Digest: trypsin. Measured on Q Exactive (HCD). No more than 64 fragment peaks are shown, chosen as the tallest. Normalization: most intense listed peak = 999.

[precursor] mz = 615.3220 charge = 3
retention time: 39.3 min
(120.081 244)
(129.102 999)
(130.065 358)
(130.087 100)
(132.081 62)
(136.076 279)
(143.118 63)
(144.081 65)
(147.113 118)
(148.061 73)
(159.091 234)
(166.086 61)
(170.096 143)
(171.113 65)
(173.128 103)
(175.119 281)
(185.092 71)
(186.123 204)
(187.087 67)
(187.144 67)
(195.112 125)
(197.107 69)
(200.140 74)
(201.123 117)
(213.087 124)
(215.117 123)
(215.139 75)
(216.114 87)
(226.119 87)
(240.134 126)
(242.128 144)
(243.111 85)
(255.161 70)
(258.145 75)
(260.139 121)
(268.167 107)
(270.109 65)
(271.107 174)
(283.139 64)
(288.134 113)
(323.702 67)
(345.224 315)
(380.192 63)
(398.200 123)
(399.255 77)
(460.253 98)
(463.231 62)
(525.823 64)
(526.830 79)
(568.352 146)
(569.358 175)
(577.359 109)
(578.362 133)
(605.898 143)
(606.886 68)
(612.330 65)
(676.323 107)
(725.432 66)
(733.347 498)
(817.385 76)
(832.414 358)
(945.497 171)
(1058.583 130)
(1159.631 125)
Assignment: WTPDGKTLIVGSEDLGR
ID confidence: 99%
Chemical formula: C81H130N22O27; Calculated mass: 1842.9476 Da; Precursor mass error: -1.8 ppm; Matched intensity: 30%; Bond coverage: 10 of 16
Annotation: 159.091 -> Imm-W, 175.119 -> y(1), 260.139 -> a(2), 270.109 -> int. PDG, 288.134 -> b(2), 345.224 -> y(3), 398.200 -> int. PDGK, 460.253 -> y(4), 676.323 -> y(6), 733.347 -> y(7), 832.414 -> y(8), 945.497 -> y(9), 1058.583 -> y(10), 1159.631 -> y(11)